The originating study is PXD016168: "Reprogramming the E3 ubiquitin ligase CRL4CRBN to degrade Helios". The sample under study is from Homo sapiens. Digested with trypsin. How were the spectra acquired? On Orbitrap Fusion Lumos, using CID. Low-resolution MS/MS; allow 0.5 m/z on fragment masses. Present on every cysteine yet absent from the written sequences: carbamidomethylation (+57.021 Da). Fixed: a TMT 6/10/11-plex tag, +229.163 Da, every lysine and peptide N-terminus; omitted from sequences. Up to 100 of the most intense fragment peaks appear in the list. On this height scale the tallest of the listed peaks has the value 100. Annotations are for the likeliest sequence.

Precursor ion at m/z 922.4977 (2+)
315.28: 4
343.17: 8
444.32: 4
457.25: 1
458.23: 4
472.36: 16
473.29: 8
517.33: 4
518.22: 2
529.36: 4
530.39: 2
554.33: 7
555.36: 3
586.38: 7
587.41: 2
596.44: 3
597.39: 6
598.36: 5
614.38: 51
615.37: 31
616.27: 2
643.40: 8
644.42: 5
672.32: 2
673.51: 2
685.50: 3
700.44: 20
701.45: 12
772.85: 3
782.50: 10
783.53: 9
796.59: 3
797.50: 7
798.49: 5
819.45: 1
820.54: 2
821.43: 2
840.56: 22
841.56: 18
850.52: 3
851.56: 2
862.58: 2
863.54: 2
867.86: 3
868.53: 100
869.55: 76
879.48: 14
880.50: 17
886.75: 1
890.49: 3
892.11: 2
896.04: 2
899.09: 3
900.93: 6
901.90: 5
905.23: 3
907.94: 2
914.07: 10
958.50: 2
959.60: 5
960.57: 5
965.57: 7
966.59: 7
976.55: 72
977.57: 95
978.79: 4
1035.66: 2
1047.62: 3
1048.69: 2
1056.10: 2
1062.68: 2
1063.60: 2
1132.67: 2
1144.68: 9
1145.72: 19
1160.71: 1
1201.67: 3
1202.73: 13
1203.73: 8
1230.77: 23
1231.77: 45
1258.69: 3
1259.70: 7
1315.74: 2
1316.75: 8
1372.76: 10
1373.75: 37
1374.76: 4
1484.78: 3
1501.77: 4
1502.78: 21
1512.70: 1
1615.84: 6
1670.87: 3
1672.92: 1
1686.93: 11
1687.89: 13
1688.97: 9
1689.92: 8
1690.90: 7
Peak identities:
y5	517.33
y6	614.38
y7	685.50
y8	782.50
y9	879.48
y10	976.55
y11	1047.62
y12	1144.68
y13	1201.67
y14	1258.69
y15	1315.74
y16	1372.76
y17	1501.77
b1	343.17
b2	472.36
b3	529.36
b4	586.38
b5	643.40
b6	700.44
b7	797.50
b8	868.53
b9	965.57
b10	1062.68
b12	1230.77
y6-H2O	596.44
y6-NH3	597.39
y10-H2O	958.50
y10-NH3	959.60
y17-NH3	1484.78
b8-H2O	850.52
a2	444.32
a8	840.56
a12	1202.73
b4 isotope	587.41
b5 isotope	644.42
b6 isotope	701.45
y11 isotope	1048.69
ID: LEGGGGPAPPPAPPSTGR - 99%
Calculated mass: 1842.9791 Da; Mass error: +0.9 ppm; Share of listed intensity explained: 45%; Cleavages seen: 13 of 17; Protein: Pygopus homolog 2 (PYGO2, Q9BRQ0); Measured neutral mass: 1842.981 Da